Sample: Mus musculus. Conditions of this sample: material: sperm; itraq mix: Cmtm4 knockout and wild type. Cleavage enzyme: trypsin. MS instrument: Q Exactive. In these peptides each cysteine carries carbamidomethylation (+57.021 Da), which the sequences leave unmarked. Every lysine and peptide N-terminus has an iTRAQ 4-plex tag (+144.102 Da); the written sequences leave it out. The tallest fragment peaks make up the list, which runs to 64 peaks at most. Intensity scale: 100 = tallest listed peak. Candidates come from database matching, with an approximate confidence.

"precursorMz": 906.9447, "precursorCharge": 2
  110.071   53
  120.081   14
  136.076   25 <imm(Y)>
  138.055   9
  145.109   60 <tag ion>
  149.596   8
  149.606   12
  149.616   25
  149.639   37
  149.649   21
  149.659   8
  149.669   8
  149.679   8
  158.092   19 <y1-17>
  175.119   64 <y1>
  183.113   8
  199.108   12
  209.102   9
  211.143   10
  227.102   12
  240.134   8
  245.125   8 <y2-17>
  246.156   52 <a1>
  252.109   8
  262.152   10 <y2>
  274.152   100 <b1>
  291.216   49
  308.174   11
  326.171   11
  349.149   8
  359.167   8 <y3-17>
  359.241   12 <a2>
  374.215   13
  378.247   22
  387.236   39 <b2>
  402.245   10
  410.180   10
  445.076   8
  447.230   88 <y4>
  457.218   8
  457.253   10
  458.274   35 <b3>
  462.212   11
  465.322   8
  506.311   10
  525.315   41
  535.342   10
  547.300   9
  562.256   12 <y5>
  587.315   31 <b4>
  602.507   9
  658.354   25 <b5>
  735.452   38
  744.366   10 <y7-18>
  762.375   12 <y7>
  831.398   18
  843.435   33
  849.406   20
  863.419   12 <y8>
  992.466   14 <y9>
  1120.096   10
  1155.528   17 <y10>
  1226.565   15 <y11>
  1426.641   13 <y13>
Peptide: EIAEAYETLSDANSR (90%)
PTMs: only the fixed ones
Molecular formula: C73[13C]3H121N20[15N]O30
Theoretical neutral mass: 1811.8659 Da
Precursor mass error: +4.9 ppm
Explained intensity: 51%
Precursor neutral mass: 1811.875 Da
Stretches of unproven order: L9-S10, A12-N13